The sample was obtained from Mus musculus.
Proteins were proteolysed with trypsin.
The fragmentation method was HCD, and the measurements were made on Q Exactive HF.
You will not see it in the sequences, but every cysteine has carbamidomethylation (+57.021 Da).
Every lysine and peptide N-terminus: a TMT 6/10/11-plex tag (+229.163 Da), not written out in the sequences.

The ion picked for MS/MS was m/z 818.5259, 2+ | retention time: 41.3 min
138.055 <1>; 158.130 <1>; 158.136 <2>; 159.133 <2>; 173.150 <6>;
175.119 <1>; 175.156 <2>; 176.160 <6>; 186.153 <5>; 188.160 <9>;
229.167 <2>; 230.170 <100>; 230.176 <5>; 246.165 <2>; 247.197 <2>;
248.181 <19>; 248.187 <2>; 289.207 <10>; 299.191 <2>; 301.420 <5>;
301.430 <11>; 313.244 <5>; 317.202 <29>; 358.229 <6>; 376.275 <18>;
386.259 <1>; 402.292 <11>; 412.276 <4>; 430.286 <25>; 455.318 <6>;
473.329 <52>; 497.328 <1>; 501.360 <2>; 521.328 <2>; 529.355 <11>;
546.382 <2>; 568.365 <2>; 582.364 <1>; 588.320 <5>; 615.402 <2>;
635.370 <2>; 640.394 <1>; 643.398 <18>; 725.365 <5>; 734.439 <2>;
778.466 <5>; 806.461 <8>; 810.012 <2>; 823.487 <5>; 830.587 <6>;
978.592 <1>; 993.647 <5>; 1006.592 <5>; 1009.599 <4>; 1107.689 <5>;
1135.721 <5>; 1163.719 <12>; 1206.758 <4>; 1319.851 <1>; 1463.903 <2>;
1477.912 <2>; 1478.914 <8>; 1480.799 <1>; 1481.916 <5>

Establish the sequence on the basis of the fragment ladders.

The precursor has m/z 818.5259 and charge 2+, which gives a neutral mass of 1635.037 Da.

y series, read from the C-terminus, beginning at water plus a proton (19.018):
y1 376.275: +357.257 = K(+229.16)
y2 473.329: +97.054 = P
y3 830.587: +357.258 = K(+229.16)
y4 993.647: +163.060 = Y
y5 1107.689: +114.042 = N
y6 1206.758: +99.069 = V
y7 1319.851: +113.093 = L/I
The whole peptide (MH+) lies 316.19 above the last y ion, matching S with the terminal +229.16

The b-ion series, read from the N-terminus, with a start of 1.007 (one proton):
b1 317.202: +316.195 = S with the terminal +229.16
b2 430.286: +113.084 = L/I
b3 529.355: +99.069 = V
b4 643.398: +114.043 = N
b5 806.461: +163.063 = Y
b6 1163.719: +357.258 = K(+229.16)
The gap from the last b ion to the whole peptide (MH+, less water) is 454.31, which corresponds to possibly K(+229.16) + P (order not shown)

The matched peptide reads SIVNYKPK and has a calculated mass of 1635.033 Da. Telling L from I takes more than these masses.

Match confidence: secure, 99%
Matched peaks:
ion	m/z
y1	376.275
y2	473.329
y3	830.587
y4	993.647
y4 2+	497.328
y5	1107.689
y6	1206.758
y7	1319.851
b1	317.202
b2	430.286
b3	529.355
b4	643.398
b5	806.461
b6	1163.719
b6 2+	582.364
y2-H2O	455.318
b2-H2O	412.276
a1	289.207
a2	402.292
a3	501.360
a4	615.402
a5	778.466
a6	1135.721
parent-NH3 2+	810.012
int(YK)	521.328
int(NYK)	635.370
int(VNYK)	734.439
cleaved tag	230.170